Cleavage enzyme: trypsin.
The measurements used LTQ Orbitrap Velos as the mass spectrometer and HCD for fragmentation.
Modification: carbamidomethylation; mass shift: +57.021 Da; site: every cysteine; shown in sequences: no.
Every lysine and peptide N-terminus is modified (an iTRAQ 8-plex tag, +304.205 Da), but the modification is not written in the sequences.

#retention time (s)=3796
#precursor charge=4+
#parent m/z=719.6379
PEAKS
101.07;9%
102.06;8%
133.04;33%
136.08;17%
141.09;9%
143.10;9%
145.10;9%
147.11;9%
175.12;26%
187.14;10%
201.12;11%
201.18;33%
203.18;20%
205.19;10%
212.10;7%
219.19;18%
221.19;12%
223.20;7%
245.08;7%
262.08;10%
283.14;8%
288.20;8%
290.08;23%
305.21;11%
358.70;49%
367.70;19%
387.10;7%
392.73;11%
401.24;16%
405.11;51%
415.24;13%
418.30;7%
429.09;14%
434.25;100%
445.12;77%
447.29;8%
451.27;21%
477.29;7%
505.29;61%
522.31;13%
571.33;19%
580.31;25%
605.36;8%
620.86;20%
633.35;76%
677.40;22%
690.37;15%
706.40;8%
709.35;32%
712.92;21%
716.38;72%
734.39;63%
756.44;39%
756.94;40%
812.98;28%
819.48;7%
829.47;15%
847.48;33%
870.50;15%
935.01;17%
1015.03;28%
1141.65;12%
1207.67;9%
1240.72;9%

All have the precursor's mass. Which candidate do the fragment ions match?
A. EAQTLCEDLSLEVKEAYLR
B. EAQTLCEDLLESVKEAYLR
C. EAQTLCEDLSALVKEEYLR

Which one? C, EAQTLCEDLSALVKEEYLR.

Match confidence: almost certain, 99%
Fragment assignments: 101.07 is imm Q; 102.06 is imm E; 133.04 is imm C(cam); 136.08 is imm Y; 175.12 is y1; 201.12 is int(LS); 245.08 is int(ED); 262.08 is int(CE-CO); 288.20 is y2; 290.08 is int(CE); 305.21 is tag ion; 387.10 is int(CED-H2O); 405.11 is int(CED); 434.25 is b1; 451.27 is y3; 477.29 is a2; 505.29 is b2; 571.33 is y6++; 580.31 is y4; 605.36 is a3; 620.86 is y7++; 633.35 is b3; 677.40 is y8++; 706.40 is a4; 709.35 is y5; 712.92 is y9++; 716.38 is b4-H2O; 734.39 is b4; 756.44 is y10++; 756.94 is y10++ 13C; 812.98 is y11++; 819.48 is a5; 829.47 is b5-H2O; 847.48 is b5; 870.50 is y12++; 935.01 is y13++; 1015.03 is y14++; 1141.65 is y6; 1240.72 is y7